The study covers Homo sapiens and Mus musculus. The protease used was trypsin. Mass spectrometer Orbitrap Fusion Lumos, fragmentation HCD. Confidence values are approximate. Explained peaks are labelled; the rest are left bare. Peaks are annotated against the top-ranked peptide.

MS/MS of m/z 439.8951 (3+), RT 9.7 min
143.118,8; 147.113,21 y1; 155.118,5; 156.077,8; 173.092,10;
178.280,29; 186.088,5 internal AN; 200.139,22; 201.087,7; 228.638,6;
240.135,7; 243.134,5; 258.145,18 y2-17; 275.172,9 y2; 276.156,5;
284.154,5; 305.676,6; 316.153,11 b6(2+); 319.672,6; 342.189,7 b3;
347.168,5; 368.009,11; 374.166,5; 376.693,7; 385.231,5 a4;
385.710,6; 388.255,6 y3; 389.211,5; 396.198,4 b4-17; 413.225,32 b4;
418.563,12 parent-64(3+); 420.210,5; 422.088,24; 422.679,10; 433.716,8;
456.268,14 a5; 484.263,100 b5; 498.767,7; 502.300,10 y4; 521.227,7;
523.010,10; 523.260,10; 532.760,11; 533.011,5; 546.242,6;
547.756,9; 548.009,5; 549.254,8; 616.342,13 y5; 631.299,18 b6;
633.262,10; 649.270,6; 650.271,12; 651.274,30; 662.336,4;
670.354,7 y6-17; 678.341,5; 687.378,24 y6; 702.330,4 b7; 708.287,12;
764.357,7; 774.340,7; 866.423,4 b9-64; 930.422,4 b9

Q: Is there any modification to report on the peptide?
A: Yes, it bears oxidation on M6.

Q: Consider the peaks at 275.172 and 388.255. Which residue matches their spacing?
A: That is a gap of 113.083, so it matches leucine or isoleucine (L/I) (residue mass 113.084).

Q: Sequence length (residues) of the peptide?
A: Residues: 12.

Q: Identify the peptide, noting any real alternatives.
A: NRAAAM(ox)ANNLQK - 99%
Further peaks fit a co-eluting peptide: ESLESEGK [z=2] - y4 420.210; b5 546.242; y5 549.254; y6 662.336